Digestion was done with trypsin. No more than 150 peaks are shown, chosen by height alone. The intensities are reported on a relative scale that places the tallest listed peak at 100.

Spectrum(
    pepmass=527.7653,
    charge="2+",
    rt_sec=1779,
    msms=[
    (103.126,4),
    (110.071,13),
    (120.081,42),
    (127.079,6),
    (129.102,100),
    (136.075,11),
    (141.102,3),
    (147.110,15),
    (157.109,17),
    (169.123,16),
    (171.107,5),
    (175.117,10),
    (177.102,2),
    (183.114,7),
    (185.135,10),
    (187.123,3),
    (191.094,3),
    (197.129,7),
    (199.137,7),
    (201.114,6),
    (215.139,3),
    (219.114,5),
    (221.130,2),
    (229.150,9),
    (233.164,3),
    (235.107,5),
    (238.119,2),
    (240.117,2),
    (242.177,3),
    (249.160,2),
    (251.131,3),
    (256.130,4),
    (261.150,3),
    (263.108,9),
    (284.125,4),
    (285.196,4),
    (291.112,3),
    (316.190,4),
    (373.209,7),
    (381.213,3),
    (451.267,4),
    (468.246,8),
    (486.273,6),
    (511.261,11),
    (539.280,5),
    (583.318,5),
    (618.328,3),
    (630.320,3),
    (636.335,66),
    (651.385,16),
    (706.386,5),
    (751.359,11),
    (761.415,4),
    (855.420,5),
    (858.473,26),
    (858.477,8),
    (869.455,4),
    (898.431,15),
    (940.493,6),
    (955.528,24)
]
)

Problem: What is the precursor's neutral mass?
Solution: A neutral mass of 1053.516 Da follows from (m/z − 1.00728) × 2.

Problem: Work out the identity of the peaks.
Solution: 147.110 -> y1, 381.213 -> y3, 468.246 -> y4, 539.280 -> y5, 636.335 -> y6, 751.359 -> y7, 898.431 -> y8, 618.328 -> y6-H2O, 129.102 -> a2, 235.107 -> int YA, 238.119 -> int PAS-H2O, 256.130 -> int PAS, 284.125 -> int DPA, 120.081 -> F immonium, 136.075 -> Y immonium

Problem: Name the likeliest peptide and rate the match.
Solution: GVFDPASYAK - 0.99